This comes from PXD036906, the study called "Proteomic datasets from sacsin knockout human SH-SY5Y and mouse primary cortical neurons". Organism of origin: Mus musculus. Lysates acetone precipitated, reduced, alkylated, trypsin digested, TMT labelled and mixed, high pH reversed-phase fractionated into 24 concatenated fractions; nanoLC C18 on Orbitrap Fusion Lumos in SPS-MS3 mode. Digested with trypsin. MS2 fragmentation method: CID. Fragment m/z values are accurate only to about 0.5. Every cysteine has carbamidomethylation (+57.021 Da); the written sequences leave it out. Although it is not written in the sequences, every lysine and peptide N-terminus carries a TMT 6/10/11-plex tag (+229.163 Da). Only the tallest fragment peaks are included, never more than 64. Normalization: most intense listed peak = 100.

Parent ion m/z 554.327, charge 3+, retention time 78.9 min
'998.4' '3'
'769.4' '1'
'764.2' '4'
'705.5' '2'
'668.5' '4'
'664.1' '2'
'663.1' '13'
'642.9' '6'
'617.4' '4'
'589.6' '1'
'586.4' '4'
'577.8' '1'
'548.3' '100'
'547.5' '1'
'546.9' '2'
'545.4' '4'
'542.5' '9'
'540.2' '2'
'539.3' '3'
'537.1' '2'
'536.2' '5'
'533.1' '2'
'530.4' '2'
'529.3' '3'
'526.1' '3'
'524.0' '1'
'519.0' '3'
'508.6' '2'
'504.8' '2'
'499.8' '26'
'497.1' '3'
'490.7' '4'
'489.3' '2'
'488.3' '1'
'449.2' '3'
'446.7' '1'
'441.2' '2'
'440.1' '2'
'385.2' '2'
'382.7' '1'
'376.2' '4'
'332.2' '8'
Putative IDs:
1) ILIVTQTPPYMR [0.90]
Molecular formula: C74[13C]4H130N17[15N]O19S | Calculated monoisotopic mass: 1659.9585 Da | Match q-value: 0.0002 | Source protein: La-related protein 1 (Larp1, Q6ZQ58) | Position in protein: 620-631 | Protein's organism: Mus musculus
What each peak is: [(332.2, "y5^2"), (449.2, "b6^2"), (490.7, "b7-H2O^2"), (497.1, "y8^2"), (499.8, "b7^2"), (539.3, "b8-H2O^2"), (663.1, "y5"), (664.1, "y5 13C"), (668.5, "b4"), (764.2, "y6"), (998.4, "b7")]